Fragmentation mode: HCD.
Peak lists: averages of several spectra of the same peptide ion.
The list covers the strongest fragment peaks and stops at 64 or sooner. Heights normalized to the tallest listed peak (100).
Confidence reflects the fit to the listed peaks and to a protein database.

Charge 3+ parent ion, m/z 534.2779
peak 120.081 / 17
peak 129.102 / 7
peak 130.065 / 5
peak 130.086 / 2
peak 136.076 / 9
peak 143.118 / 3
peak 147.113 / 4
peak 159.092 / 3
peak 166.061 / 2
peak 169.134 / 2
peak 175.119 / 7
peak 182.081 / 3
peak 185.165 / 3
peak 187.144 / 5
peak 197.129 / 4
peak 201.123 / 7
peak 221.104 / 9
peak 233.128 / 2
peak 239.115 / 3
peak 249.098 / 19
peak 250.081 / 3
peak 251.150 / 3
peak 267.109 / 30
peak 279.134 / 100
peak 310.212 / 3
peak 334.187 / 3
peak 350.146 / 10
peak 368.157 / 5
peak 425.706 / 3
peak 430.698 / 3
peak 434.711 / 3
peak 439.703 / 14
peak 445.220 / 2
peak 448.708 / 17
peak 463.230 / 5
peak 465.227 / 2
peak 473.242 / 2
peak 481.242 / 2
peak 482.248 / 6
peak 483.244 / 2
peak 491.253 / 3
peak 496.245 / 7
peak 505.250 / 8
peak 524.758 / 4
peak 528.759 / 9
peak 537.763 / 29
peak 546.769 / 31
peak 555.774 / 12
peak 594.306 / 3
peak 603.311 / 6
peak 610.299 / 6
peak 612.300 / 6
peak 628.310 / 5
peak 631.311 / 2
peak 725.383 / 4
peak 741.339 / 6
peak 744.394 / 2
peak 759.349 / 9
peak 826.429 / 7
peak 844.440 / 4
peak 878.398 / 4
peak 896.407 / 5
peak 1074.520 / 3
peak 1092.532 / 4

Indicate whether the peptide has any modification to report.
No, none.

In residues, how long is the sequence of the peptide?
13 residues in total.

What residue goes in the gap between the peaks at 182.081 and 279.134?
The residue matching the gap of 97.053 is proline (P), residue mass 97.053.

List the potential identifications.
EHTLFMHLTLVPY (prob. 0.99)

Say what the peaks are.
ion	m/z
imm F	120.081
imm Y	136.076
internal VP-CO	169.134
y1	182.081
internal VP	197.129
a2	239.115
b2-H2O	249.098
internal HL	251.150
b2	267.109
y2	279.134
internal LVP	310.212
b3-H2O	350.146
b3	368.157
b7-H2O^2	439.703
b7^2	448.708
b4-H2O	463.230
b4	481.242
internal MHLT	483.244
b8-H2O^2	496.245
b8^2	505.250
b9-H2O^2	546.769
b9^2	555.774
b10-H2O^2	603.311
b5-H2O	610.299
b5	628.310
b6-H2O	741.339
b6	759.349
b7-H2O	878.398
b7	896.407
b9-H2O	1092.532

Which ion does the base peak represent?
That peak, m/z 279.134, is y2: the last 2 residues (PY), charge 1+.